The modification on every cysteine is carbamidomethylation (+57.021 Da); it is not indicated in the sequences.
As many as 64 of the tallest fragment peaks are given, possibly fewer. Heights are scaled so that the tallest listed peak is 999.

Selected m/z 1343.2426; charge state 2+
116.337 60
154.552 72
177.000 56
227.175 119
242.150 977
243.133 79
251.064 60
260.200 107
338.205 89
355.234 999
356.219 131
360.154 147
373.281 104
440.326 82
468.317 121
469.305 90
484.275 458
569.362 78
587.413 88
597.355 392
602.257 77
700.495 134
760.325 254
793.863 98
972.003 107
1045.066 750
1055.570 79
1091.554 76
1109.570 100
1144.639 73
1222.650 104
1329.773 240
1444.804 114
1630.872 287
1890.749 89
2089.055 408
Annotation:
227.175: int(LL)
242.150: b2
243.133: int(LE)
260.200: y2
338.205: b3-NH3
355.234: b3
356.219: int(LLE)
360.154: int(PFD)
373.281: y3
468.317: b4
484.275: int(QLLE)
569.362: a5
587.413: y5
597.355: b5
700.495: y6
760.325: int(PFDVWD)
1045.066: y18^2+
1055.570: b9
1091.554: b19-H2O^2+
1109.570: y19^2+
1222.650: y21^2+
1329.773: y12
1444.804: y13
Candidates, best first:
- LQLLEPFDVWDGKDLTDLTILIK: 99%
Modified residues: none
Formula: C126H201N27O37
Calculated monoisotopic mass: 2684.4677 Da
Mass error: +1.1 ppm
Share of listed intensity explained: 79%
Source protein: Aconitate hydratase, mitochondrial (ACO2, A0ABQ8T915)
Location: 508-530
Organism: Periplaneta americana

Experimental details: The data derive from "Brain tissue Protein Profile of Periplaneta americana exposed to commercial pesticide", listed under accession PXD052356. The sample originates from Periplaneta americana. Experimental condition: material: brain tissue; treatment: commercial pesticide (Laxman Rekha). Digestion was done with trypsin. Which instrument and fragmentation? Q Exactive and HCD.